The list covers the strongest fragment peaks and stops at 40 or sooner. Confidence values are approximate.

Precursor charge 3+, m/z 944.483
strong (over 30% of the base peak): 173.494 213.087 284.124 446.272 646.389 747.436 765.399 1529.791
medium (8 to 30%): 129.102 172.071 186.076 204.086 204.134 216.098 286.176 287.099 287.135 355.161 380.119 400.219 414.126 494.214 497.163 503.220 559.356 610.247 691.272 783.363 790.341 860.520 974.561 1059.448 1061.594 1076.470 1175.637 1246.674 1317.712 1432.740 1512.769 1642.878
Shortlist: {"NGDSGM(+15.99)LVNTALLPDAANSNITSIGGKGK": "99%"}
Mods: oxidation on M6; Elemental formula: C117H199N35O44S; Calculated monoisotopic mass: 2830.4131 Da; Matched intensity: 83%; Bonds covered: 19 of 28; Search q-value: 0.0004; Stretches of unproven order: N1-G2, S4-L7, N9-A11, G25-K27, G28-K29
Fragment annotation:
| m/z | ion |
|---|---|
| 1529.791 | y16 |
| 446.272 | y5 |
| 747.436 | y8 |
| 284.124 | internal PDA |
| 765.399 | y16++ |
| 213.087 | internal PD |
| 646.389 | y7 |
| 1175.637 | y12 |
| 1061.594 | y11 |
| 1512.769 | y16-NH3 |
| 287.135 | internal NTA |
| 1246.674 | y13 |
| 172.071 | b2 |
| 400.219 | internal NTAL |
| 790.341 | b8 |
| 216.098 | internal NT |
| 1317.712 | y14 |
| 129.102 | y1-H2O |
| 355.161 | internal PDAA |
| 559.356 | y6 |
| 860.520 | y9 |
| 286.176 | internal TAL |
| 974.561 | y10 |
| 287.099 | b3 |
| 414.126 | b5-NH3 |
| 204.134 | y2 |
| 1642.878 | y17 |
| 691.272 | b7 |
| 1059.448 | b11-NH3 |
| 1076.470 | b11 |
| 1432.740 | y15 |

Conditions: Proteolytic enzyme: trypsin. Which instrument and fragmentation? Orbitrap Fusion and HCD.